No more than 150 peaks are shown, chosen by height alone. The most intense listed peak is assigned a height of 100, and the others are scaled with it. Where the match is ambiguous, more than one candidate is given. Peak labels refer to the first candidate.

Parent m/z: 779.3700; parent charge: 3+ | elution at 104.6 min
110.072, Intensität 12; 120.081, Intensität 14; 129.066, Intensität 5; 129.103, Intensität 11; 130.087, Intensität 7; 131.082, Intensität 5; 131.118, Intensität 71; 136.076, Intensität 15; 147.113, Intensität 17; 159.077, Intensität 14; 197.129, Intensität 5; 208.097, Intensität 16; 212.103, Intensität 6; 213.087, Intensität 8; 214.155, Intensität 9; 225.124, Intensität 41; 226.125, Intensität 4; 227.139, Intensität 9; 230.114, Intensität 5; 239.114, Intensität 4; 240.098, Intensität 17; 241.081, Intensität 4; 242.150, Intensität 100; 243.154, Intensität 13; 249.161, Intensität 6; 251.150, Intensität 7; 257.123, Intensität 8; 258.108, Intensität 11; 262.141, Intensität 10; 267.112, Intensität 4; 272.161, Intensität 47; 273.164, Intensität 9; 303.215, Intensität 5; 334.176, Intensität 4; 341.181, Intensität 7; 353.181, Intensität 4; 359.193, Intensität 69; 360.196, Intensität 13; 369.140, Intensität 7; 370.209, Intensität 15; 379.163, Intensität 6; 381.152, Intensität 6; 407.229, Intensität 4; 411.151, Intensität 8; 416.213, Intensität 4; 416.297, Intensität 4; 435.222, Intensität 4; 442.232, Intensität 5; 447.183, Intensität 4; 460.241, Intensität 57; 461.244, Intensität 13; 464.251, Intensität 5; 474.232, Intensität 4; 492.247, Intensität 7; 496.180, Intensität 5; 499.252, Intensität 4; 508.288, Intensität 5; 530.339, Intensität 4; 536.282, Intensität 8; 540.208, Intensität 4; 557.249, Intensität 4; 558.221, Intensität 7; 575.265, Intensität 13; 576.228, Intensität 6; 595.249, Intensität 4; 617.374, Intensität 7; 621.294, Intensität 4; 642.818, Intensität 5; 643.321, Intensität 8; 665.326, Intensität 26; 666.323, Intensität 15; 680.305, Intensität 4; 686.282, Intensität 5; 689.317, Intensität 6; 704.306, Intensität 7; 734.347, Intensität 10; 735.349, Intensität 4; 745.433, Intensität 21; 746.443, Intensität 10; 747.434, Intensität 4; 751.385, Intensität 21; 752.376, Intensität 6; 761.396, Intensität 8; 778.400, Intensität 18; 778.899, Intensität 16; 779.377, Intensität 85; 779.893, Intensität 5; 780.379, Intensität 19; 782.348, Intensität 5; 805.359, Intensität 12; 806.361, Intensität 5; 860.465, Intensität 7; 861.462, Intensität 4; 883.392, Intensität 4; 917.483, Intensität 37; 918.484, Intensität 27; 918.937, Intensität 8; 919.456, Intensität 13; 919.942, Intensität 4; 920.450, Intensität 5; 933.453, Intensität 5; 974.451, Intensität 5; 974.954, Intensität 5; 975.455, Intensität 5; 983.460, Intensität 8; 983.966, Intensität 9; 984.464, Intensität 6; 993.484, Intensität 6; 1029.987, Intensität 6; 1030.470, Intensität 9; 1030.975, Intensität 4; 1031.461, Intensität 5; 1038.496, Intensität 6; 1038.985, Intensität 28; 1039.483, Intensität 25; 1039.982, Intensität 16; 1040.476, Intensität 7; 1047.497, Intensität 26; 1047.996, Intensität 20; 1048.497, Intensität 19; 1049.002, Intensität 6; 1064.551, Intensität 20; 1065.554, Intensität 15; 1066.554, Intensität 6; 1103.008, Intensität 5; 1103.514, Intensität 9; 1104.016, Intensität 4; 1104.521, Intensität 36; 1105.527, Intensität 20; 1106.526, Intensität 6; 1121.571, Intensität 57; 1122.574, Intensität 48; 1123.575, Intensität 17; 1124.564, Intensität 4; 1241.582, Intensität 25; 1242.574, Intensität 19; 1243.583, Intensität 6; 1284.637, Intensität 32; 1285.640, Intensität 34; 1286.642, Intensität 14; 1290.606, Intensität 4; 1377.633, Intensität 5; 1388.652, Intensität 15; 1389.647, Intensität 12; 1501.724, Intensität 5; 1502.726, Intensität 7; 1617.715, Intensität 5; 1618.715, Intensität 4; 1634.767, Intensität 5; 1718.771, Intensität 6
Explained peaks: 147.113 (y1 +K), 262.141 (y2 +D), 359.193 (y3 +P), 460.241 (y4 +T), 575.265 (y5 +D), 704.306 (y6 +E), 805.359 (y7 +T), 933.453 (y8 +K), 1047.497 (y9 +N), 1104.521 (y10 +G), 1241.582 (y11 +H), 621.294 (y11(2+)), 1388.652 (y12 +F), 1501.724 (y13 +L), 918.937 (y16(2+) +STF), 983.460 (y17(2+) +E), 242.150 (b2 +LQ), 370.209 (b3 +Q), 499.252 (b4 +E), 129.103 (y1-H2O), 130.087 (y1-NH3), 341.181 (y3-H2O), 442.232 (y4-H2O), 557.249 (y5-H2O), 1030.470 (y9-NH3), 974.451 (y17-H2O(2+)), 1038.496 (y18-H2O(2+)), 1038.985 (y18-NH3(2+)), 1103.008 (y19-NH3(2+)), 225.124 (b2-NH3), 353.181 (b3-NH3), 214.155 (a2), 213.087 (int. PD), 230.114 (int. QE-CO), 240.098 (int. QE-H2O), 257.123 (int. QQ), 258.108 (int. QE), 110.072 (imm H), 120.081 (imm F), 226.125 (b2-NH3 isotope), 243.154 (b2 isotope), 360.196 (y3 isotope), 461.244 (y4 isotope), 806.361 (y7 isotope), 974.954 (y17-H2O(2+) isotope), 975.455 (y17-H2O(2+) 2nd isotope), 983.966 (y17(2+) isotope), 984.464 (y17(2+) 2nd isotope), 1039.483 (y18-NH3(2+) isotope), 1039.982 (y18-NH3(2+) 2nd isotope), 1040.476 (y18-NH3(2+) 3rd isotope), 1048.497 (y9 isotope), 1103.514 (y19-NH3(2+) isotope), 1104.016 (y19-NH3(2+) 2nd isotope), 1105.527 (y10 isotope), 1106.526 (y10 2nd isotope), 1389.647 (y12 isotope), 1502.726 (y13 isotope)
Plausible peptides: {"LQQESTFLFHGNKTEDTPDK via the M+1 peak": "85%", "LQQ[Deamidated]ESTFLFHGNKTEDTPDK": "5%"}
PTMs: none
Formula: C102H155N27O36
Organism: Homo sapiens
Observed mass: 2335.088 Da (M+1 peak)
Order taken from the database: L1-Q2, S5-F7
Looks chimeric with: SAIYGFGDQSNLRK, 2+, precursor 778.40. Ions: 159.077 (b2), 272.161 (b3), 303.215 (y2), 416.297 (y3), 435.222 (b4), 492.247 (b5), 530.339 (y4), 617.374 (y5), 745.433 (y6), 860.465 (y7), 917.483 (y8), 1064.551 (y9), 1121.571 (y10), 1284.637 (y11)

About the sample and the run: Sample source (organism): Homo sapiens. Sample details: strain: HEK293T; material: cells; method: Q Exactive, data-dependent MS/MS. The protease here was trypsin. The fragmentation method was HCD.